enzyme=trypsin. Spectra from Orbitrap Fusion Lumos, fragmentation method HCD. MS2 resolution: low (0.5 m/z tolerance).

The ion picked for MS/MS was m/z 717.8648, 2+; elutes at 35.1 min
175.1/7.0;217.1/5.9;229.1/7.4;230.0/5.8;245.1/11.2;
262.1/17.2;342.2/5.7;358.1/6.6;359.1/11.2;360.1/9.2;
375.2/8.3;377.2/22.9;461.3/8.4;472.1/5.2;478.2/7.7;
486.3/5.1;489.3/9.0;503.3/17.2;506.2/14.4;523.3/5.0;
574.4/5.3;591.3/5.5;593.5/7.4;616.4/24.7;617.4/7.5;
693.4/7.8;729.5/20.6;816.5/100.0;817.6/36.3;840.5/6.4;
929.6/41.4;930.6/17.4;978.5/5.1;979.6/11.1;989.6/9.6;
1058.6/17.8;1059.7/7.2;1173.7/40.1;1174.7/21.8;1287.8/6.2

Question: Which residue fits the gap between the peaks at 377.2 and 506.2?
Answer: Gap: 129.0 | Match: glutamate (E) | Residue mass: 129.0

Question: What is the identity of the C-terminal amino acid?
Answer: It is arginine (R).

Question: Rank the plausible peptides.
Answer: FNDEISLLQAER [99%]

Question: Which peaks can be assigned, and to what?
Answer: y1 at 175.1, y3 at 375.2, y4 at 503.3, y5 at 616.4, y6 at 729.5, y7 at 816.5, y8 at 929.6, y9 at 1058.6, y10 at 1173.7, y11 at 1287.8, b2 at 262.1, b3 at 377.2, b4 at 506.2, y4-NH3 at 486.3, b2-NH3 at 245.1, b3-H2O at 359.1, b4-NH3 at 489.3, a4 at 478.2, a5 at 591.3, y5 iso1 at 617.4, y7 iso1 at 817.6, y8 iso1 at 930.6, y9 iso1 at 1059.7, y10 iso1 at 1174.7

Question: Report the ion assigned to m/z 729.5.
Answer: The signal at m/z 729.5 corresponds to y6, namely the last 6 residues (LLQAER), charge 1+.